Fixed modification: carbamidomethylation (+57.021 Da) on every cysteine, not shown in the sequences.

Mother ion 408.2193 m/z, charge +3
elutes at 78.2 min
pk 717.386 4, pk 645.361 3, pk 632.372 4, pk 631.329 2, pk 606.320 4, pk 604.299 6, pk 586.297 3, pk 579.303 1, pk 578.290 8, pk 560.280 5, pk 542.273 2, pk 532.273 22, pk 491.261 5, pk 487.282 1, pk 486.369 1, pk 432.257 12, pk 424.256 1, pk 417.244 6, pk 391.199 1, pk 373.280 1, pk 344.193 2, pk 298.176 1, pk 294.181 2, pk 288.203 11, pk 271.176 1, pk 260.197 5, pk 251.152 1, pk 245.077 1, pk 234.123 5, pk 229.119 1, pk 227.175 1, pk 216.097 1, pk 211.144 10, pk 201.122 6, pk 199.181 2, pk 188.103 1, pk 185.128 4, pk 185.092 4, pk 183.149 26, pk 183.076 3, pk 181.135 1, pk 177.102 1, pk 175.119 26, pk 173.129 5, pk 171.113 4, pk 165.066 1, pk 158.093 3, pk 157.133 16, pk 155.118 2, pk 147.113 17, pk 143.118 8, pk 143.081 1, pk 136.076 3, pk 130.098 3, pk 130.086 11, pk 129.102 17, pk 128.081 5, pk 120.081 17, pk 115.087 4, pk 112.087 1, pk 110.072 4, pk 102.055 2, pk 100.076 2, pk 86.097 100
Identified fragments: y1 +R at 175.119; y2 +L at 288.203; y3 +E at 417.244; y4 +D at 532.273; y5 +I at 645.361; b4 at 344.193; b5 +F at 491.261; b6 +S at 578.290; y1-NH3 at 158.093; y2-NH3 at 271.176; b6-H2O at 560.280; SI-CO internal at 173.129; SI internal at 201.122; GTG internal at 216.097; ID internal at 229.119; DE internal at 245.077; immonium L/I at 86.097; immonium E at 102.055; immonium R-NH3 at 112.087; immonium F at 120.081
Rank 1: KGTGFSIDELR
Confidence: almost certain, 99%
Modifications: none
Theoretical neutral mass: 1221.6354 Da
Bonds covered: 7 of 10
Source protein: Ovotransferrin (TF, H0Z885)
Residues: 119-129
Measured neutral mass: 1221.636 Da
Residues whose order the peaks leave open: K1-G4

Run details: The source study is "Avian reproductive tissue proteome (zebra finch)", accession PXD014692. Biological source: Taeniopygia guttata. The study characterises the germline-restricted chromosome (GRC) of the zebra finch and tests whether GRC-linked gene paralogs are translated. Testes from seven males and ovaries from two females were analysed by gel-fractionated shotgun proteomics, searching for peptides specific to GRC-linked versus autosomal paralogs. Recorded for this sample: run type: fraction series; extract: RIPA buffer protein extract, SDS-PAGE in-gel tryptic digest. Digested with trypsin. Acquired on Q Exactive with HCD.